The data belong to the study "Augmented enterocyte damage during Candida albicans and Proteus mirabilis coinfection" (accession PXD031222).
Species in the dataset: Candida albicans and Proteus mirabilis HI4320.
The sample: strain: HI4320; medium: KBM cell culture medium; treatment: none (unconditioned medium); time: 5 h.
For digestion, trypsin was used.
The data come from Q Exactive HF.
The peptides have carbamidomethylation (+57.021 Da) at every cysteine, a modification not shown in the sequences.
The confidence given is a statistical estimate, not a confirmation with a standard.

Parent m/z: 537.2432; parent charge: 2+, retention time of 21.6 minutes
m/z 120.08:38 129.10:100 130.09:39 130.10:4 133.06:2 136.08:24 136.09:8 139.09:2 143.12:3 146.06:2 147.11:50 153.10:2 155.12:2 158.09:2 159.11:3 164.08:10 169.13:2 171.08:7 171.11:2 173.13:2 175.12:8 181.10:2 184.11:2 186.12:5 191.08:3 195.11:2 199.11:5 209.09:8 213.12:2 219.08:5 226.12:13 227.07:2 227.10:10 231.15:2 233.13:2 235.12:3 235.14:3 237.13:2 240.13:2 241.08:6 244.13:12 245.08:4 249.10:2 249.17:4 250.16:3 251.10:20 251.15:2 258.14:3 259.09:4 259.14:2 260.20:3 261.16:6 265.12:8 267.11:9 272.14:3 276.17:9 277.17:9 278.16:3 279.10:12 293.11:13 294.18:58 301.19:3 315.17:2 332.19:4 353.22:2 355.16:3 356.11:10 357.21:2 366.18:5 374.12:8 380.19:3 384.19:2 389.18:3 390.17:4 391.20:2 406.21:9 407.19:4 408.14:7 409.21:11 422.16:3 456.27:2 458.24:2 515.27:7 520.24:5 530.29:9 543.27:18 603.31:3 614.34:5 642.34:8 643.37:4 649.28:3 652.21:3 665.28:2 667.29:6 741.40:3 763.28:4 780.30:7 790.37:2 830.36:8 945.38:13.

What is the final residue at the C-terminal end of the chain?
K = lysine.

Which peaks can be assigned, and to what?
147.11 = y1 +K, 294.18 = y2 +F, 409.21 = y3 +D, 667.29 = y5 +EE, 830.36 = y6 +Y, 945.38 = y7 +D, 244.13 = b2 +KD, 407.19 = b3 +Y, 665.28 = b5 +EE, 780.30 = b6 +D, 129.10 = y1-H2O, 130.09 = y1-NH3, 276.17 = y2-H2O, 391.20 = y3-H2O, 520.24 = y4-H2O, 649.28 = y5-H2O, 226.12 = b2-H2O, 227.10 = b2-NH3, 389.18 = b3-H2O, 390.17 = b3-NH3, 763.28 = b6-NH3, 227.07 = ED-H2O internal, 241.08 = EE-H2O internal, 245.08 = ED internal, 251.10 = DY-CO internal, 259.09 = EE internal, 265.12 = YE-CO internal, 279.10 = DY internal, 293.11 = YE internal, 356.11 = EED-H2O internal, 374.12 = EED internal, 408.14 = DYE internal, 422.16 = YEE internal, 120.08 = Imm-F, 136.08 = Imm-Y, 130.10 = y1-H2O isotope

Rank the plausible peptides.
  KDYEEDFK (0.99)

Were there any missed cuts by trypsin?
Number missed: 1, directly after K1.